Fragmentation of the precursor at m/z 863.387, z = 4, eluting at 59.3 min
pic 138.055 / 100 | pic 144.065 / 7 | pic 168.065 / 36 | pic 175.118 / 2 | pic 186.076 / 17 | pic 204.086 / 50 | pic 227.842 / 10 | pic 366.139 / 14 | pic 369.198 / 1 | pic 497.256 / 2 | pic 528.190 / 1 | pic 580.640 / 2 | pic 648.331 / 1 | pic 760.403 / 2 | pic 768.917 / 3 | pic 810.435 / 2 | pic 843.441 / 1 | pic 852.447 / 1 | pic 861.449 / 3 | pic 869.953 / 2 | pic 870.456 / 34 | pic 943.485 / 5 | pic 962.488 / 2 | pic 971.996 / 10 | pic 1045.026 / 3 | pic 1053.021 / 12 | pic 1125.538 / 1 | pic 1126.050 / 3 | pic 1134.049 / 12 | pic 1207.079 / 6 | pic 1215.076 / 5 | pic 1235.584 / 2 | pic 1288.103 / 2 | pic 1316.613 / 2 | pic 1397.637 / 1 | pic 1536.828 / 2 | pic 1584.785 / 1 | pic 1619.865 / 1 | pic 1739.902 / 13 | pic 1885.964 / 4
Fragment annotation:
y1 +R	175.118
y3 +GH	369.198
y4 +Q	497.256
y7 +QHV	861.449
y8 +T	962.488
HexNAc fragment	138.055
HexNAc fragment	144.065
HexNAc-2H2O	168.065
HexNAc-H2O	186.076
HexNAc	204.086
HexHexNAc	366.139
Hex2HexNAc	528.190
Y1^3	580.640
Y2^3	648.331
Y0^2	768.917
Y1^2	870.456
Y2^2	971.996
Y3^2	1053.021
Y4^2	1134.049
Y5^2	1215.076
Y0	1536.828
Y1	1739.902
Putative IDs:
1. (tmtpro)-GNVTQHVQGHR plus an N-glycan near 1914 Da; its composition is open 90%
Observed mass: 3449.519 Da

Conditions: Species: Homo sapiens. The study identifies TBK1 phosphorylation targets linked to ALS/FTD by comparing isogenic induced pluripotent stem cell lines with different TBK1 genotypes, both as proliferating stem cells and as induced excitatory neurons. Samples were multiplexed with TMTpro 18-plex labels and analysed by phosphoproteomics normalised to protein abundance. Sample details: method: TMTpro 18-plex, Orbitrap HCD MS2. Protease for the digest: trypsin. The fragmentation method was HCD.